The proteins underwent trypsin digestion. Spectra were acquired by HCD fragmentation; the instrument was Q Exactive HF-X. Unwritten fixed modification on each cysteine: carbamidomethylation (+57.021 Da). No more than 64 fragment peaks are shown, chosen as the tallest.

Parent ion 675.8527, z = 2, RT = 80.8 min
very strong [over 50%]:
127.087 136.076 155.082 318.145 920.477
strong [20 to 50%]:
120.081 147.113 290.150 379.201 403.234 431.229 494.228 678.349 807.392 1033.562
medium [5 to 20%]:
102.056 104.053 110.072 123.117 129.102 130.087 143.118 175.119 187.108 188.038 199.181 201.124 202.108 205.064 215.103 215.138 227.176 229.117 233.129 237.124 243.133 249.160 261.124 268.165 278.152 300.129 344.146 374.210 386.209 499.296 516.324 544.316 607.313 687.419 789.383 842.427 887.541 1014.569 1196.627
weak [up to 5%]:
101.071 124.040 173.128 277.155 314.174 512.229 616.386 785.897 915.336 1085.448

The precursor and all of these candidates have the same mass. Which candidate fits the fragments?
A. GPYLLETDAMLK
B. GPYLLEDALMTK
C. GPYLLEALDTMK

C fits best. Matched b and y fragment ions: 10 for A, 11 for B and 14 for C.

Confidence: 99%
Annotated peaks:
mz,ion
102.06,imm. E
104.05,imm. M
127.09,a2
129.10,y1-H2O
130.09,y1-NH3
136.08,imm. Y
147.11,y1
155.08,b2
199.18,int(LL-CO)
201.12,int(LD-CO)
215.14,int(LE-CO)
227.18,int(LL)
229.12,int(LD)
243.13,int(LE)
249.16,int(YL-CO)
261.12,y2-NH3
277.16,int(YL)
278.15,y2
290.15,a3
314.17,int(LEA)
318.15,b3
374.21,int(PYL)
379.20,y3
403.23,a4
431.23,b4
494.23,y4
544.32,b5
607.31,y5
678.35,y6
789.38,y7-H2O
807.39,y7
920.48,y8
1033.56,y9
1196.63,y10